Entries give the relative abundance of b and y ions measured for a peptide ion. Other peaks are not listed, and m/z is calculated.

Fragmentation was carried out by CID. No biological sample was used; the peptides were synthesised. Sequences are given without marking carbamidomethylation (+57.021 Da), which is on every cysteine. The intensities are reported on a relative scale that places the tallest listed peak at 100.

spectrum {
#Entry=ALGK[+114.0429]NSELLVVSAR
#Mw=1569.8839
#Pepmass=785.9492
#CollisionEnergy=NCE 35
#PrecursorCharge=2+
693.889;100% = y12²⁺
432.257;77% = y4
757.493;57% = y7
1087.611;52% = y10
531.325;50% = y5
1238.710;48% = b11
333.188;47% = y3
1139.642;39% = b10
644.409;38% = y6
973.568;30% = y9
1040.573;23% = b9
685.363;22% = b6
665.378;20% = y11²⁺
750.431;20% = y13²⁺
927.489;20% = b8
886.536;19% = y8
484.288;17% = b4
598.331;16% = b5
814.405;10% = b7
619.859;7% = b11²⁺
443.771;6% = y8²⁺
663.375;5% = b12²⁺
544.309;4% = y10²⁺
1329.749;4% = y11
246.156;3% = y2
487.287;3% = y9²⁺
570.325;3% = b10²⁺
1325.742;3% = b12
1386.770;3% = y12
1396.779;3% = b13
379.250;2% = y7²⁺
}

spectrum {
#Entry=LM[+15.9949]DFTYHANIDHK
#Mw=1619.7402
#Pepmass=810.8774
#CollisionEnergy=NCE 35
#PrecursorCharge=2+
1337.583;100% = b11
737.825;40% = b12²⁺
284.172;27% = y2
697.363;27% = y6
834.422;27% = y7
997.485;23% = y8
1098.533;19% = y9
680.818;17% = y11²⁺
1222.556;16% = b10
626.326;15% = y5
924.392;15% = b7
623.304;14% = y10²⁺
995.429;14% = b8
754.335;11% = y12²⁺
1245.601;10% = y10
1360.628;10% = y11
376.154;9% = b3
399.199;8% = y3
1109.472;7% = b9
1474.642;5% = b12
512.283;4% = y4
787.333;4% = b6
261.127;3% = b2
523.222;3% = b4
549.770;2% = y9²⁺
624.270;2% = b5
669.295;2% = b11²⁺
498.218;1% = b8²⁺
}

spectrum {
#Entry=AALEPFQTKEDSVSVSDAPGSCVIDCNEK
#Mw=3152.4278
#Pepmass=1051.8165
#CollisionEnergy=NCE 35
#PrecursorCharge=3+
1278.545;100% = y11
639.776;68% = y11²⁺
938.452;46% = b18²⁺
1019.938;45% = y19²⁺
1385.121;45% = y25²⁺
665.256;29% = y5
1245.097;27% = b24²⁺
675.295;22% = y12²⁺
1037.439;22% = y8
1015.489;21% = b20²⁺
778.340;20% = y6
902.934;20% = b17²⁺
1464.609;18% = y13
1349.582;17% = y12
1124.471;15% = y9
1416.701;15% = b13
1551.641;15% = y14
869.375;14% = y16²⁺
1181.493;13% = y10
1188.555;13% = b23²⁺
986.531;11% = b9
1875.897;11% = b18
550.229;10% = y4
776.324;10% = y14²⁺
1230.600;10% = b11
1302.610;10% = b25²⁺
877.408;9% = y7
962.425;9% = y18²⁺
858.436;8% = b8
757.388;7% = b7
845.420;7% = b16²⁺
918.909;7% = y17²⁺
1263.060;7% = y23²⁺
1503.733;7% = b14
1602.801;7% = b15
1804.860;7% = b17
1199.031;6% = y22²⁺
615.804;5% = b11²⁺
629.329;5% = b6
708.854;5% = b13²⁺
752.370;5% = b14²⁺
1115.573;5% = b10
1317.632;5% = b12
385.208;4% = b4
732.808;4% = y13²⁺
1336.594;4% = y24²⁺
1449.642;4% = y26²⁺
390.198;3% = y3
558.290;3% = b10²⁺
801.904;3% = b15²⁺
825.859;3% = y15²⁺
1084.460;3% = y20²⁺
1139.021;3% = b22²⁺
1148.507;3% = y21²⁺
1439.647;3% = b27²⁺
562.739;2% = y9²⁺
1506.184;2% = y27²⁺
1541.703;2% = y28²⁺
1689.833;2% = b16
1737.742;2% = y16
482.261;1% = b5
659.320;1% = b12²⁺
}

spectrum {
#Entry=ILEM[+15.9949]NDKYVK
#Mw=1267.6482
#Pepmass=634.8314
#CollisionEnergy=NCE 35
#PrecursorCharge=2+
578.289;100% = y9²⁺
521.747;94% = y8²⁺
512.244;65% = b8²⁺
1042.487;57% = y8
1122.550;55% = b9
537.340;54% = y4
732.323;34% = b6
617.296;31% = b5
913.445;29% = y7
1023.482;28% = b8
409.245;22% = y3
766.409;22% = y6
227.175;17% = b2
246.181;13% = y2
457.226;12% = y7²⁺
503.253;12% = b4
860.418;12% = b7
356.218;8% = b3
652.366;7% = y5
561.779;6% = b9²⁺
1155.571;3% = y9
383.708;2% = y6²⁺
}

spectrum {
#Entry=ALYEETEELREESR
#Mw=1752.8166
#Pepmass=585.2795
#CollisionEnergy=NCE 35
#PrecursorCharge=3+
785.355;100% = y12²⁺
524.257;29% = y8²⁺
639.302;10% = y10²⁺
703.823;9% = y11²⁺
574.781;3% = y9²⁺
185.128;2% = b2
348.192;1% = b3
459.736;1% = y7²⁺
477.234;1% = b4
}

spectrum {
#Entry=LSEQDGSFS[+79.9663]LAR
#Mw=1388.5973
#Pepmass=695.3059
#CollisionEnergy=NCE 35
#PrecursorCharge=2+
673.307;100% = y5
573.251;89% = b5
638.764;86% = y11²⁺
817.360;82% = y7
932.387;55% = y8
595.248;46% = y10²⁺
526.238;41% = y4
760.339;25% = y6
530.727;24% = y9²⁺
630.273;24% = b6
246.156;21% = y2
359.240;20% = y3
458.225;17% = b4
864.373;17% = b8
330.166;13% = b3
1215.493;10% = b11
466.697;9% = y8²⁺
717.305;9% = b7
409.184;8% = y7²⁺
1189.489;8% = y10
1060.446;4% = y9
201.123;3% = b2
1031.372;2% = b9
1144.456;2% = b10
}